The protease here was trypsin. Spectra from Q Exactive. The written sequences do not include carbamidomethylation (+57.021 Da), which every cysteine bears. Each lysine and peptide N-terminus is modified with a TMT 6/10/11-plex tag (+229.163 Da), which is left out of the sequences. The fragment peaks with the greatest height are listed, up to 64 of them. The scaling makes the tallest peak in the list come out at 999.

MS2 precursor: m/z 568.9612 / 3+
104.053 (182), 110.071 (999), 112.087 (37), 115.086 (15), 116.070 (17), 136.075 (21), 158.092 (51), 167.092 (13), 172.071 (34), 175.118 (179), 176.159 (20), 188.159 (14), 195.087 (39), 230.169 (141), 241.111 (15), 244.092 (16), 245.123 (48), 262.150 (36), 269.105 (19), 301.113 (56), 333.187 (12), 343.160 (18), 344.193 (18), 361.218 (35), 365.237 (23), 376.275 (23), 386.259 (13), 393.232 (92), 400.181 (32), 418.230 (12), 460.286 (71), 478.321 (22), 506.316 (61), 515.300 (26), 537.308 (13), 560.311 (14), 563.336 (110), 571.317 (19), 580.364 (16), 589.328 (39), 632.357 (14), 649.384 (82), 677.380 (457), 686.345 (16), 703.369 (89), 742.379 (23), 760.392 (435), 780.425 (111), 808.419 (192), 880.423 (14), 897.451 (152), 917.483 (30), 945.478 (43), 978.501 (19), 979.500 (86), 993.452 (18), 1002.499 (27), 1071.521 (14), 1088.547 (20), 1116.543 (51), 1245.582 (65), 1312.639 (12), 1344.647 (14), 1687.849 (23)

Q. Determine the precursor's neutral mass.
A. 1703.862 Da, from (m/z − 1.00728) × 3.

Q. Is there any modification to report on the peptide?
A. Negative.

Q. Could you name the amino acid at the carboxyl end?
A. That is arginine (R).

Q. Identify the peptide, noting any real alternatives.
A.
  YIGNMHGNEVVSR	almost certain

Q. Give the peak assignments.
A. {"104.053": "Imm-M", "110.071": "Imm-H", "112.087": "Imm-R-NH3", "136.075": "Imm-Y", "158.092": "y1-NH3", "167.092": "int(HG-CO)", "172.071": "int(GN)", "175.118": "y1", "195.087": "int(HG)", "230.169": "intact tag", "241.111": "int(MH-CO)", "244.092": "int(NE)", "245.123": "y2-NH3", "262.150": "y2", "269.105": "int(MH)", "301.113": "int(GNE)", "343.160": "int(NEV)", "344.193": "y3-NH3", "361.218": "y3", "365.237": "a1", "393.232": "b1", "400.181": "int(GNEV)", "460.286": "y4", "478.321": "a2", "506.316": "b2", "563.336": "b3", "571.317": "y5-H2O", "589.328": "y5", "649.384": "a4", "677.380": "b4", "686.345": "y6-NH3", "703.369": "y6", "742.379": "y7-H2O", "760.392": "y7", "780.425": "a5", "808.419": "b5", "880.423": "y8-NH3", "897.451": "y8", "917.483": "a6", "945.478": "b6", "1002.499": "b7", "1088.547": "a8", "1116.543": "b8", "1245.582": "b9", "1312.639": "y12", "1344.647": "b10"}